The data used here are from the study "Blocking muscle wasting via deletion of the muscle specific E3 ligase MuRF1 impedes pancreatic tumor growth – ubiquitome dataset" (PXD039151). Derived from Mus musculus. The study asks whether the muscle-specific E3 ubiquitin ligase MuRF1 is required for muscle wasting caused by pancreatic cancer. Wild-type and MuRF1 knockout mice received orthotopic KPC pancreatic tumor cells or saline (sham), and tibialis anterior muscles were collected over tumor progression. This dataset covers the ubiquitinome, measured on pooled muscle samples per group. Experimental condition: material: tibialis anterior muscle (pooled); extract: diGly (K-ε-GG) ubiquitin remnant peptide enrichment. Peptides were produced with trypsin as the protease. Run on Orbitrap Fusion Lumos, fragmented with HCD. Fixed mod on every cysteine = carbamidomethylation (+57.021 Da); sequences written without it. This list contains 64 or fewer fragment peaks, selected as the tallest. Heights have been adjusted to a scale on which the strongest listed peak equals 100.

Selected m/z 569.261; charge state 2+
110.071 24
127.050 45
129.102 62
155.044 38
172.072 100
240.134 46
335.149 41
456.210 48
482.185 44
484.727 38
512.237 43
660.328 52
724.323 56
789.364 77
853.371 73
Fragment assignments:
155.04,b2-NH3
172.07,b2
335.15,y2
482.19,y3
660.33,y4-CH4SO
724.32,y4
789.36,y5-CH4SO
853.37,y5
Ranking: {"GNLEK(+114.04)M(+15.99)CR": 0.99}
Molecular formula: C43H76N16O16S2
Theoretical neutral mass: 1136.5067 Da
Matched intensity: 61%
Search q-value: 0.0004